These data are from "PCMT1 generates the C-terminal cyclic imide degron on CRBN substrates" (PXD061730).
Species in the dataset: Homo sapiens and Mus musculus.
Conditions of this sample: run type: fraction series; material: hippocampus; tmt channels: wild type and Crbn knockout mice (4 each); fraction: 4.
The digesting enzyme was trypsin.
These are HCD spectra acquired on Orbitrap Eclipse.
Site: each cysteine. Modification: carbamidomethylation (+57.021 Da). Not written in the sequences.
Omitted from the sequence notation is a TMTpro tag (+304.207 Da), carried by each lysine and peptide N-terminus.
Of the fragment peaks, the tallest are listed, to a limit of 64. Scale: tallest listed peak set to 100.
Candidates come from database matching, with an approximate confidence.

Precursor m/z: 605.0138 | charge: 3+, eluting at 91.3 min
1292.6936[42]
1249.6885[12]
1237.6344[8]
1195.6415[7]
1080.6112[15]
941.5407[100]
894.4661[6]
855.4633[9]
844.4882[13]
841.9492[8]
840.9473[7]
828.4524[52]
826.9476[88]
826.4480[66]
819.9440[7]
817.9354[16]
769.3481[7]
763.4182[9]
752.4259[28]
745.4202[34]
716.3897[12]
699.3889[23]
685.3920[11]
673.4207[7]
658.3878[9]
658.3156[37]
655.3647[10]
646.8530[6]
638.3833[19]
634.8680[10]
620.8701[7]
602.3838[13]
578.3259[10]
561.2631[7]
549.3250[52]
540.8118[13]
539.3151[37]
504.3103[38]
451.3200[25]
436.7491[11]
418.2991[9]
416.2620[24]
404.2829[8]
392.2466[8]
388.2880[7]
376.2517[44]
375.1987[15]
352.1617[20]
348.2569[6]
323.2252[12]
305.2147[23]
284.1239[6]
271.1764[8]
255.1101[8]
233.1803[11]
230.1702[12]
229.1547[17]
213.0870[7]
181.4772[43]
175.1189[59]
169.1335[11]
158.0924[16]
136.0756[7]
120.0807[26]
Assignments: y8 941.5407, y1 175.1189, y9^2 549.3250, b1 376.2517, y11-17 1292.6936, b2 504.3103, y6 745.4202, y3 416.2620, b10^2 699.3889, cleaved tag 305.2147, y1-17 158.0924, y9-17 1080.6112, y7 844.4882, y9-17^2 540.8118, b4 716.3897, b5^2 436.7491, b9^2 634.8680, b8^2 578.3259, y11^2 655.3647, y5 658.3878, b11^2 763.4182, b5-17 855.4633, y2-17 271.1764, y10-17 1195.6415, internal PD 213.0870, a1 348.2569, y11-17^2 646.8530
Top candidate: AQPDRPVSLEQLR, 0.99
Modifications: only the fixed ones
Monoisotopic mass: 1812.0178 Da
Precursor mass error: +1.0 ppm
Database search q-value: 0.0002
Species: Mus musculus
Observed mass: 1812.020 Da
Residues the ladder does not order: P3-D4